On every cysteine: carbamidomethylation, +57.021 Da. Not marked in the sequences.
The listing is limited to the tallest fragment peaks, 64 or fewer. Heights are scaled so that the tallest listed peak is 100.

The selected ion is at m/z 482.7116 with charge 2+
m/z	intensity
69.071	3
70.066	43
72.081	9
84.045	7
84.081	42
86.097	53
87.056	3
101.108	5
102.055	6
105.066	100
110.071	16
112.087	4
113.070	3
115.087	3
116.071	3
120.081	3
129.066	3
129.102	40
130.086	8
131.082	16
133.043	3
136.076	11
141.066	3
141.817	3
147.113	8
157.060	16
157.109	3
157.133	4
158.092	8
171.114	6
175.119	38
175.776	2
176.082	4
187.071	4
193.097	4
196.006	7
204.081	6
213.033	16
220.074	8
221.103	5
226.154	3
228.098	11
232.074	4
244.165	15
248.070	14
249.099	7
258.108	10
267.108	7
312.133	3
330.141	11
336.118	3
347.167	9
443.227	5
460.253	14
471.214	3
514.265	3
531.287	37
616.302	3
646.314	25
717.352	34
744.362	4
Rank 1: SCADALGDR, 0.99
Formula: C36H61N13O16S; Calculated monoisotopic mass: 963.4080 Da; Error: +0.7 ppm; Explained intensity: 37%; Bonds covered: 6 of 8; Source protein: Complement component C9 (C9, Q62930); Position in protein: 75-83; Order taken from the database: S1-C2, G7-D8
Fragment assignments: 175.119 is y1, 347.167 is y3, 460.253 is y4, 531.287 is y5, 646.314 is y6, 717.352 is y7, 248.070 is b2, 157.109 is y1-H2O, 158.092 is y1-NH3, 330.141 is y3-NH3, 443.227 is y4-NH3, 514.265 is y5-NH3, 220.074 is a2, 258.108 is ADA internal, 86.097 is L/I immonium, 112.087 is R-NH3 immonium, 133.043 is C(cam) immonium

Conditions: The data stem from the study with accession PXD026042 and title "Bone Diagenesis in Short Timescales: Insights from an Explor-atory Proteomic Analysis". Sample: Rattus rattus. Bone decalcified in 10% formic acid; the insoluble pellet was extracted with guanidine hydrochloride, buffer-exchanged, reduced, alkylated, trypsin-digested and C18-desalted; nanoLC-MS/MS on a Q Exactive Plus with a top-10 DDA method. Recorded for this sample: material: limb bone; extract: acid-insoluble guanidine hydrochloride extract. Proteins were proteolysed with trypsin.